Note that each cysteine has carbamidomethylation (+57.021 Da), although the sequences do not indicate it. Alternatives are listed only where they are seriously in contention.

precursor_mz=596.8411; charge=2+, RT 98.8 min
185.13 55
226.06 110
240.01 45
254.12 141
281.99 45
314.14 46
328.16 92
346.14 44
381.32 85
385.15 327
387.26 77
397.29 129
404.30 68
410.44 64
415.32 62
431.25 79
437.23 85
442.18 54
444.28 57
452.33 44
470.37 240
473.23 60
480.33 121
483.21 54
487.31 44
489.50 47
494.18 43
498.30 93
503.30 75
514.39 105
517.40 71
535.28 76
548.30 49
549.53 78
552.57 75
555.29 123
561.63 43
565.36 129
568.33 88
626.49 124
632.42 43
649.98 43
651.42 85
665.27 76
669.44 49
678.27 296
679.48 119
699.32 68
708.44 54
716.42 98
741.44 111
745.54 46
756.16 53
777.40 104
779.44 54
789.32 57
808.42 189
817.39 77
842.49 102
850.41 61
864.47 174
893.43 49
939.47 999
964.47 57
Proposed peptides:
* GPVPTDAGIPIR (0.99)
PTMs: none
Formula: C53H89N15O16
Calculated monoisotopic mass: 1191.6612 Da
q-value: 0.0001
Protein: Choline transporter-like protein (CGC20_28790, A0A3S7XAV8)
Species: Leishmania donovani
Order taken from the database: P2-V3, P10-R12
Ion assignments:
a3: 226.06
b3: 254.12
y3: 385.15
b5: 452.33
y9(2+): 470.37
y4-H2O: 480.33
y4: 498.30
y5: 555.29
y11(2+): 568.33
y6: 626.49
y7: 741.44
b9: 808.42
y8: 842.49
y9: 939.47

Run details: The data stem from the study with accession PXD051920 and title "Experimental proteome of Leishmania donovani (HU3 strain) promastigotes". Organism(s): Leishmania donovani. Digestion of the proteins employed trypsin. Measured on LTQ Orbitrap Velos. Expect fragment mass errors of up to 0.5 m/z.